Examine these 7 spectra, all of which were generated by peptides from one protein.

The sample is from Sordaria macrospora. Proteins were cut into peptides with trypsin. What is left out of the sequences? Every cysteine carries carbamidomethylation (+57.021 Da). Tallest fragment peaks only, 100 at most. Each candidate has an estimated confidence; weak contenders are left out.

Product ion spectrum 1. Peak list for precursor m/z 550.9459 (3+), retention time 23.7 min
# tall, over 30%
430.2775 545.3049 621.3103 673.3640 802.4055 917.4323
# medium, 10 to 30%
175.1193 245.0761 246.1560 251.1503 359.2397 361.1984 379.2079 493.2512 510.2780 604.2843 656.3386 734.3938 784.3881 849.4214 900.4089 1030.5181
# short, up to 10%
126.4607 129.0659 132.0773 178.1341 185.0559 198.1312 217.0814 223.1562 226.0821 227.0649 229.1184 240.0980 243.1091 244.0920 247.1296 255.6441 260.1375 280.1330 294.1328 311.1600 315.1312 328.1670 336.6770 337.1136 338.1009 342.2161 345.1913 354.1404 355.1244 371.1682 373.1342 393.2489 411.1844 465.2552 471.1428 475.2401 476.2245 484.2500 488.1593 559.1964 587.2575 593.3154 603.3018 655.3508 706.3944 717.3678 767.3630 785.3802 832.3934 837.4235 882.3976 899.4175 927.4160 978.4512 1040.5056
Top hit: HLQNQIDEQDAIAR
P(correct): 99%
Not ruled out: n/a
Peak annotations:
175.1193  y1
246.1560  y2
359.2397  y3
430.2775  y4
545.3049  y5
673.3640  y6
802.4055  y7
917.4323  y8
1030.5181  y9
251.1503  b2
379.2079  b3
493.2512  b4
247.1296  b4²⁺
621.3103  b5
311.1600  b5²⁺
734.3938  b6
849.4214  b7
342.2161  y3-NH3
655.3508  y6-H2O
656.3386  y6-NH3
784.3881  y7-H2O
785.3802  y7-NH3
899.4175  y8-H2O
900.4089  y8-NH3
361.1984  b3-H2O
475.2401  b4-H2O
476.2245  b4-NH3
603.3018  b5-H2O
604.2843  b5-NH3
717.3678  b6-NH3
832.3934  b7-NH3
223.1562  a2
465.2552  a4
593.3154  a5
706.3944  a6
217.0814  DE-CO internal
227.0649  DE-H2O internal
229.1184  ID internal
243.1091  QN internal
244.0920  QD internal
245.0761  DE internal
315.1312  QDA internal
355.1244  DEQ-H2O internal
371.1682  QNQ internal
373.1342  DEQ internal
484.2500  LQNQ internal
488.1593  DEQD internal

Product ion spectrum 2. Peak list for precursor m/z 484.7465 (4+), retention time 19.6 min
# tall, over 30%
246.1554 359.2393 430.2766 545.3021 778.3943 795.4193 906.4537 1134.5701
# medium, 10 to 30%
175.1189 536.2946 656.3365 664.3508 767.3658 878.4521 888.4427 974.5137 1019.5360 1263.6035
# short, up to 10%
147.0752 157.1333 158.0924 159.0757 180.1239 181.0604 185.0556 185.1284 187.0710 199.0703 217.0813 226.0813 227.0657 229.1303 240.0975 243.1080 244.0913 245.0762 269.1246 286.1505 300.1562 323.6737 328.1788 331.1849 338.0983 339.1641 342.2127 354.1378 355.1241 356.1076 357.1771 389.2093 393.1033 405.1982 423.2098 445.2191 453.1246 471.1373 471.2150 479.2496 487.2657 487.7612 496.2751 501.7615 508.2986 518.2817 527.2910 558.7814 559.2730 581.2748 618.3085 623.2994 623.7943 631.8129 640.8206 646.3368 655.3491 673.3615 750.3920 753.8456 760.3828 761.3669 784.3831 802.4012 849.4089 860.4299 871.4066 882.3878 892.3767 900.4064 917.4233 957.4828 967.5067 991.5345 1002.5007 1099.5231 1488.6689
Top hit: ERHLQNQIDEQDAIAR
P(correct): 99%
Not ruled out: n/a
Peak annotations:
175.1189  y1
246.1554  y2
359.2393  y3
180.1239  y3²⁺
430.2766  y4
545.3021  y5
673.3615  y6
802.4012  y7
917.4233  y8
286.1505  b2
423.2098  b3
536.2946  b4
664.3508  b5
778.3943  b6
906.4537  b7
1019.5360  b8
1134.5701  b9
1263.6035  b10
753.8456  b12²⁺
158.0924  y1-NH3
229.1303  y2-NH3
342.2127  y3-NH3
527.2910  y5-H2O
655.3491  y6-H2O
656.3365  y6-NH3
328.1788  y6-H2O²⁺
900.4064  y8-NH3
269.1246  b2-NH3
405.1982  b3-H2O
518.2817  b4-H2O
646.3368  b5-H2O
323.6737  b5-H2O²⁺
760.3828  b6-H2O
761.3669  b6-NH3
888.4427  b7-H2O
445.2191  b7-NH3²⁺
1002.5007  b8-NH3
501.7615  b8-NH3²⁺
558.7814  b9-H2O²⁺
559.2730  b9-NH3²⁺
623.2994  b10-H2O²⁺
623.7943  b10-NH3²⁺
1488.6689  b12-H2O
508.2986  a4
878.4521  a7
991.5345  a8
157.1333  AI-CO internal
159.0757  DA-CO internal
185.1284  AI internal
187.0710  DA internal
217.0813  DE-CO internal
227.0657  DE-H2O internal
243.1080  QN internal
244.0913  QD internal
245.0762  DE internal
300.1562  DAI internal
357.1771  QID internal

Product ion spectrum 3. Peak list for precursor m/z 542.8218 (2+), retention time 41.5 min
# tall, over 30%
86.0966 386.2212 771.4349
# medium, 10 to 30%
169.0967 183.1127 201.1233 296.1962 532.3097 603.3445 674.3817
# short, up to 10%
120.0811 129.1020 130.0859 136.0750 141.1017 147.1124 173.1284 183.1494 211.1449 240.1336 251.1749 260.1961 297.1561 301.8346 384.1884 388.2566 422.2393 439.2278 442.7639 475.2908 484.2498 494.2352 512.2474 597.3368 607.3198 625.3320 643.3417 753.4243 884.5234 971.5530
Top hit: ISLPAAGSGALK
P(correct): 99%
Not ruled out: n/a
Peak annotations:
147.1124  y1
260.1961  y2
388.2566  y4
475.2908  y5
532.3097  y6
603.3445  y7
674.3817  y8
771.4349  y9
386.2212  y9²⁺
884.5234  y10
442.7639  y10²⁺
971.5530  y11
201.1233  b2
129.1020  y1-H2O
130.0859  y1-NH3
753.4243  y9-H2O
183.1127  b2-H2O
296.1962  b3-H2O
173.1284  a2
141.1017  PA-CO internal
169.0967  PA internal
183.1494  LP-CO internal
211.1449  LP internal
240.1336  PAA internal
297.1561  PAAG internal
384.1884  PAAGS internal
86.0966  L/I immonium

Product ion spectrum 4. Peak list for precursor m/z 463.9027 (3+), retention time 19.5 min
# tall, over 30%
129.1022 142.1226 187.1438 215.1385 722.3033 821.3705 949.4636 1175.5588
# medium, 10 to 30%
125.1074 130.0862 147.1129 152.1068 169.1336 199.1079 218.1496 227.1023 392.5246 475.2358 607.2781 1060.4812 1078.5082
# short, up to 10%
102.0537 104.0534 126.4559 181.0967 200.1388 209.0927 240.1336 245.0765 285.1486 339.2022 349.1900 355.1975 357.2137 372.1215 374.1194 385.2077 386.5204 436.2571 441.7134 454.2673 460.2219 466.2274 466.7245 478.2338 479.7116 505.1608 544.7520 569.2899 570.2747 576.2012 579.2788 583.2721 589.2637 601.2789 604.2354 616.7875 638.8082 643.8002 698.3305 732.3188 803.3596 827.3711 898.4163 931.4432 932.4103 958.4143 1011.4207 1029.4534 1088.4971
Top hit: LTPEKVDEEMAK
P(correct): 99%
Not ruled out: n/a
Peak annotations:
147.1129  y1
218.1496  y2
349.1900  y3
478.2338  y4
607.2781  y5
722.3033  y6
821.3705  y7
949.4636  y8
475.2358  y8²⁺
1078.5082  y9
1175.5588  y10
392.5246  y10³⁺
638.8082  y11²⁺
215.1385  b2
129.1022  y1-H2O
130.0862  y1-NH3
200.1388  y2-H2O
460.2219  y4-H2O
589.2637  y5-H2O
803.3596  y7-H2O
466.2274  y8-H2O²⁺
466.7245  y8-NH3²⁺
579.2788  y10-H2O²⁺
187.1438  a2
181.0967  TP-H2O internal
199.1079  TP internal
209.0927  PE-H2O internal
227.1023  PE internal
245.0765  DE internal
339.2022  EKV-H2O internal
355.1975  PEK internal
357.2137  EKV internal
374.1194  DEE internal
454.2673  PEKV internal
505.1608  DEEM internal
569.2899  PEKVD internal
698.3305  PEKVDE internal
102.0537  E immonium
104.0534  M immonium

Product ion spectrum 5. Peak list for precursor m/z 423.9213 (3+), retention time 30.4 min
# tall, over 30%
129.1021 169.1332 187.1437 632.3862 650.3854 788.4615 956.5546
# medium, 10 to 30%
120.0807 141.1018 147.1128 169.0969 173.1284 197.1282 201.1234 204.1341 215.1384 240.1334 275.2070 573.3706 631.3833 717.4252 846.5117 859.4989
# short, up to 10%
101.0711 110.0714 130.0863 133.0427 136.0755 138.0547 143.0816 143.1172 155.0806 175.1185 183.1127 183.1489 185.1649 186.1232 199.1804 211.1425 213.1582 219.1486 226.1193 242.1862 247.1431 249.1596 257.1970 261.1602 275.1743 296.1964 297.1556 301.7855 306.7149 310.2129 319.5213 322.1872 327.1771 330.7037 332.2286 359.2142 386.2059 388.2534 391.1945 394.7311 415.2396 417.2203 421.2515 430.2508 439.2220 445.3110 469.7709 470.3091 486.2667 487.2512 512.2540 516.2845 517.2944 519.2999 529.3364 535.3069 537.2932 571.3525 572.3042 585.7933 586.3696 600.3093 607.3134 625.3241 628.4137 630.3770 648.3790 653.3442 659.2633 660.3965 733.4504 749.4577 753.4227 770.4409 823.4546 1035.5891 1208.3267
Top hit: ISLPAAGSGALKGK
P(correct): 99%
Not ruled out: n/a
Peak annotations:
147.1128  y1
204.1341  y2
332.2286  y3
445.3110  y4
573.3706  y6
660.3965  y7
330.7037  y7²⁺
717.4252  y8
359.2142  y8²⁺
788.4615  y9
394.7311  y9²⁺
859.4989  y10
430.2508  y10²⁺
956.5546  y11
319.5213  y11³⁺
201.1234  b2
129.1021  y1-H2O
130.0863  y1-NH3
186.1232  y2-H2O
322.1872  y7-NH3²⁺
770.4409  y9-H2O
421.2515  y10-H2O²⁺
469.7709  y11-H2O²⁺
183.1127  b2-H2O
296.1964  b3-H2O
173.1284  a2
240.1334  PAA internal
297.1556  PAAG internal
Further peaks fit a co-eluting peptide: VFAEGIHVGGQR [z=3] - y1 175.1185, b2 247.1431, y4 417.2203, y5 516.2845, y6 653.3442, y8 823.4546

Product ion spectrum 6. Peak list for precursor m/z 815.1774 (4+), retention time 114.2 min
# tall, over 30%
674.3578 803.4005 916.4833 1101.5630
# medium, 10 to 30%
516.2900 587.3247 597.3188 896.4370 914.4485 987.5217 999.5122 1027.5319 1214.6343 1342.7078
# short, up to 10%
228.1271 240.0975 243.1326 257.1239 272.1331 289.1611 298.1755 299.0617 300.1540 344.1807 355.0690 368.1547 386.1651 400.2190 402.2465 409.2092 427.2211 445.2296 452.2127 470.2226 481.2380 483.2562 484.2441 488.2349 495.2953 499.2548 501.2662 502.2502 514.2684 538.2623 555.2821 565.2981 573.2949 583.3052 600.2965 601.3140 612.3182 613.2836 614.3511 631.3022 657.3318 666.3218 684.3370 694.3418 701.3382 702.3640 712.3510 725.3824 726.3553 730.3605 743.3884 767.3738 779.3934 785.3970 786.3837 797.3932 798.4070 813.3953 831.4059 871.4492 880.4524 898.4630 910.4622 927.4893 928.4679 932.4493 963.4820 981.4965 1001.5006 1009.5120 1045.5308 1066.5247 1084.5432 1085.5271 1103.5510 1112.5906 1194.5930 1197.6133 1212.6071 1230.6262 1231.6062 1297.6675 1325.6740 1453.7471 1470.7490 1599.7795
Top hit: VAESTLETTLGQITTLEQQINAIESANINR
P(correct): 99%
Not ruled out: n/a
Peak annotations:
289.1611  y2
402.2465  y3
516.2900  y4
587.3247  y5
674.3578  y6
803.4005  y7
916.4833  y8
987.5217  y9
1101.5630  y10
1214.6343  y11
1342.7078  y12
1470.7490  y13
1599.7795  y14
300.1540  b3
488.2349  b5
601.3140  b6
730.3605  b7
831.4059  b8
932.4493  b9
1045.5308  b10
1230.6262  b12
272.1331  y2-NH3
499.2548  y4-NH3
657.3318  y6-NH3
785.3970  y7-H2O
786.3837  y7-NH3
898.4630  y8-H2O
1197.6133  y11-NH3
1453.7471  y13-NH3
470.2226  b5-H2O
583.3052  b6-H2O
712.3510  b7-H2O
813.3953  b8-H2O
914.4485  b9-H2O
1027.5319  b10-H2O
1084.5432  b11-H2O
1212.6071  b12-H2O
1325.6740  b13-H2O
702.3640  a7
243.1326  LE internal
257.1239  QQ internal
344.1807  TLE internal
368.1547  EQQ-H2O internal
386.1651  EQQ internal
400.2190  TLGQ internal
445.2296  TLET internal

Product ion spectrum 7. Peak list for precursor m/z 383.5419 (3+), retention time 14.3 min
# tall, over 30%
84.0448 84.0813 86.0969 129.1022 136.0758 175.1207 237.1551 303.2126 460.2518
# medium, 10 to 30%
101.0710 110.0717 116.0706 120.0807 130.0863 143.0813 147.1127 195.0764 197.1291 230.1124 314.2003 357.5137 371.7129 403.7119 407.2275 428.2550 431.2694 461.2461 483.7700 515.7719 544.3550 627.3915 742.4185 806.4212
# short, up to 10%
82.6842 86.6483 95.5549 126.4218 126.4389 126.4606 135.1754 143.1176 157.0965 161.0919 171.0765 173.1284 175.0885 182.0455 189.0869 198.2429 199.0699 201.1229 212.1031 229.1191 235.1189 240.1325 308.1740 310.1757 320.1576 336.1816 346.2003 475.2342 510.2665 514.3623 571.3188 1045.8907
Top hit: TQLDM[Oxidation]LQKR
P(correct): 99%
Not ruled out: n/a
Peak annotations:
175.1207  y1
303.2126  y2
431.2694  y3
544.3550  y4
346.2003  y5²⁺
806.4212  y6
403.7119  y6²⁺
460.2518  y7²⁺
230.1124  b2
627.3915  y5-CH4SO
314.2003  y5-CH4SO²⁺
742.4185  y6-CH4SO
371.7129  y6-CH4SO²⁺
428.2550  y7-CH4SO²⁺
515.7719  y8-NH3²⁺
212.1031  b2-H2O
84.0448  Q-NH3 immonium
84.0813  K-NH3 immonium
86.0969  L/I immonium
101.0710  Q immonium

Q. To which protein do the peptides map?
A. Vacuolar-sorting protein SNF7 (SMACR_03977, A0A8S9A368).

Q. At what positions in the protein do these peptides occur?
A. TQLDMLQKR (30-38), ERHLQNQIDEQDAIAR (39-54), HLQNQIDEQDAIAR (41-54), VAESTLETTLGQITTLEQQINAIESANINR (73-102), LTPEKVDEEMAK (122-133), ISLPAAGSGALK (191-202), ISLPAAGSGALKGK (191-204).

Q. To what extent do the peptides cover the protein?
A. They cover 81 of 226 residues (36%).